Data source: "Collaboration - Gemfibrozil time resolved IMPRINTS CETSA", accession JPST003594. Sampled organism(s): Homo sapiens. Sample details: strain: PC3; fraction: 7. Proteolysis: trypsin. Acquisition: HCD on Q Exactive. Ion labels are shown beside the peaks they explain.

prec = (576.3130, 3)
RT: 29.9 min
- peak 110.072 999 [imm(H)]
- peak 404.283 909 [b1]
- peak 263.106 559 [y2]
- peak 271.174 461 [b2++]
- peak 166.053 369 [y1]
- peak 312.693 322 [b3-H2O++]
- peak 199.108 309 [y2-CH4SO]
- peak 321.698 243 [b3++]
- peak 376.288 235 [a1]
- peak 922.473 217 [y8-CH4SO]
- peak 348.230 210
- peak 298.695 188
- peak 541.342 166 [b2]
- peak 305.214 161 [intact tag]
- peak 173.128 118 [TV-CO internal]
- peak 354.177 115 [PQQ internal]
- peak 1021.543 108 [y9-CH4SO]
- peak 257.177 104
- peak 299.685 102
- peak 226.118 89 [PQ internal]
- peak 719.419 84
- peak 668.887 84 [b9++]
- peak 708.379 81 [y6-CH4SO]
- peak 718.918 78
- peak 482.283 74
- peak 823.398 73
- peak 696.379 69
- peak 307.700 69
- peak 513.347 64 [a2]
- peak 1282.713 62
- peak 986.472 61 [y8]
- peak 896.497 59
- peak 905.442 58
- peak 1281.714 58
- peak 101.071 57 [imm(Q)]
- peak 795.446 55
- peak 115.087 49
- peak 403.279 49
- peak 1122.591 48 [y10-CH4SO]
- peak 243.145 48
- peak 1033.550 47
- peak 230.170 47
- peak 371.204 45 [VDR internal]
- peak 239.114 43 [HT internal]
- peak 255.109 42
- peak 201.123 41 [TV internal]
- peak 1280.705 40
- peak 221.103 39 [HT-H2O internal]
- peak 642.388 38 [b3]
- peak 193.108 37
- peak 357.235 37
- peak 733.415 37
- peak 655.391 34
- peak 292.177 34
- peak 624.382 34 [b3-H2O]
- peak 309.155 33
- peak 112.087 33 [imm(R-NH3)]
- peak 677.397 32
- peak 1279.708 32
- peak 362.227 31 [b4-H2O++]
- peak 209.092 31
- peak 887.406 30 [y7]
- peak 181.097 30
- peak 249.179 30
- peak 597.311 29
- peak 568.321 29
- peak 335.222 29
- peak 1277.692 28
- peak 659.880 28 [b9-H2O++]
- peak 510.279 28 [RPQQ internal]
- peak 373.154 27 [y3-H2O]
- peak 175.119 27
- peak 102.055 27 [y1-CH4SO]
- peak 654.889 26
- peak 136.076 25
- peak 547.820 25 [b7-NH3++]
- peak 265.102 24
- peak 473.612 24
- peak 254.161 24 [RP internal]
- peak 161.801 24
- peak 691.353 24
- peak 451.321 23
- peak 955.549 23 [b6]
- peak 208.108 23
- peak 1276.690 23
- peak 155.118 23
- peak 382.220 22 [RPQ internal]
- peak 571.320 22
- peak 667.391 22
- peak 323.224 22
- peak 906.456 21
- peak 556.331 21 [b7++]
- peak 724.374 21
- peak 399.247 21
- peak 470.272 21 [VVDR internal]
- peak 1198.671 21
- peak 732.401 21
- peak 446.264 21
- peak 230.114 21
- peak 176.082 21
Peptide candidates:
  (tmtpro)-VHTVVDRPQQPM(ox) (0.99)
Formula: C68[13C]7H124N20[15N]2O22S | Calculated monoisotopic mass: 1725.9157 Da | Precursor mass error: +0.9 ppm | Intensity explained: 71% | Cleavages seen: 10 of 11 | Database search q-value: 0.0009 | Species: Homo sapiens | Cleavage: one end was not made by the enzyme | Residues whose order the peaks leave open: P8-Q9